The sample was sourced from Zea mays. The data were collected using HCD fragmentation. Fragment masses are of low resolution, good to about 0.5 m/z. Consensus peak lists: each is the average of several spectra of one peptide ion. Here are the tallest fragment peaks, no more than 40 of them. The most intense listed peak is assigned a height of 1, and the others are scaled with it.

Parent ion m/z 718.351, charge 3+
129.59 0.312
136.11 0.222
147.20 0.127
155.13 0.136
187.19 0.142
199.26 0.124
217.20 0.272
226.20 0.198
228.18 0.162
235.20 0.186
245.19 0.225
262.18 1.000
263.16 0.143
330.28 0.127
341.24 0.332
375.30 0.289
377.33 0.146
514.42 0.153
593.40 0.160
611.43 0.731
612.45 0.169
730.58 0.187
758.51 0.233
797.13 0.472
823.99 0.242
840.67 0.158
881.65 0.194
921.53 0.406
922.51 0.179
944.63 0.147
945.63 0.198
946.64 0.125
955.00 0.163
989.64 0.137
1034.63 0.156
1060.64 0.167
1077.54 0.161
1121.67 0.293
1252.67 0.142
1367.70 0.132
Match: FNIVSPGADMSIYFPHTEK [high]
PTMs: none
Chemical formula: C99H145N23O29S
Calculated mass: 2152.0299 Da
Explained intensity: 58%
Bond coverage: 14 of 18
Residues the ladder does not order: F1-N2, P6-A8, T17-E18
Annotation: 136.11 = immonium Y, 147.20 = y1, 245.19 = b2-17, 262.18 = b2, 375.30 = b3, 377.33 = y3, 514.42 = y4, 593.40 = y5-18, 611.43 = y5, 612.45 = y5 13C, 758.51 = y6, 797.13 = y14^2+, 840.67 = y15^2+, 921.53 = y7, 922.51 = y7 13C, 1034.63 = y8, 1121.67 = y9, 1252.67 = y10, 1367.70 = y11